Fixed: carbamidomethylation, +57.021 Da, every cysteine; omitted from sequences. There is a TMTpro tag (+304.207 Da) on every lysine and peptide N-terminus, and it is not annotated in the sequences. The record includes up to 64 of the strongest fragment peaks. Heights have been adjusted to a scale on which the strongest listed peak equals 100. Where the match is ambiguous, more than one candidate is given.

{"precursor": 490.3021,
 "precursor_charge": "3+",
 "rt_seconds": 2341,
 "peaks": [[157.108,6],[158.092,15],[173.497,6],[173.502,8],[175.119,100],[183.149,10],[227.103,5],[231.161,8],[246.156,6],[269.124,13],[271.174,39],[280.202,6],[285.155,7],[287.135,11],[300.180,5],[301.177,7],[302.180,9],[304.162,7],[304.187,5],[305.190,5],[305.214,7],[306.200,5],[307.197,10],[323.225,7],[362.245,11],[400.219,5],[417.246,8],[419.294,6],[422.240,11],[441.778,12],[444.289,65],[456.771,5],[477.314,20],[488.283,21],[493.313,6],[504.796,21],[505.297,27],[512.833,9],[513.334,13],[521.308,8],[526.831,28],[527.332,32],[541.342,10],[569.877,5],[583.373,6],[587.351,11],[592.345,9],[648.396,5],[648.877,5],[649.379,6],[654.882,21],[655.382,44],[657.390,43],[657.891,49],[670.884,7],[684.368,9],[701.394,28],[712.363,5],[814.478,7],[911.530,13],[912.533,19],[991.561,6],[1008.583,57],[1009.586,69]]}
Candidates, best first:
#1 RPPINVAIER (prob. 99%)
PTMs: only the fixed ones | Elemental formula: C59[13C]7H114N18[15N]2O17 | Theoretical neutral mass: 1467.8846 Da | Precursor mass error: -0.1 ppm | Bond coverage: 9 of 9 | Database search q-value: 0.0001 | Observed mass: 1467.884 Da
Identified fragments:
mz,ion
175.12,y1
304.16,y2
417.25,y3
488.28,y4
587.35,y5
701.39,y6
814.48,y7
911.53,y8
1008.58,y9
504.80,y9 2+
231.16,b1 2+
441.78,b5 2+
526.83,b7 2+
583.37,b8 2+
157.11,y1-H2O
158.09,y1-NH3
287.14,y2-NH3
400.22,y3-NH3
684.37,y6-NH3
991.56,y9-NH3
541.34,b2-NH3
271.17,b2-NH3 2+
285.16,int. NVA
422.24,int. PPIN
521.31,int. PPINV
592.35,int. PPINVA
305.21,whole tag
505.30,y9 2+ iso1
527.33,b7 2+ iso1
1009.59,y9 iso1

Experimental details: Sample origin: Rattus norvegicus. Experimental condition: material: whole brain. The sample was digested using trypsin. Spectra were acquired by HCD fragmentation; the instrument was Orbitrap Fusion.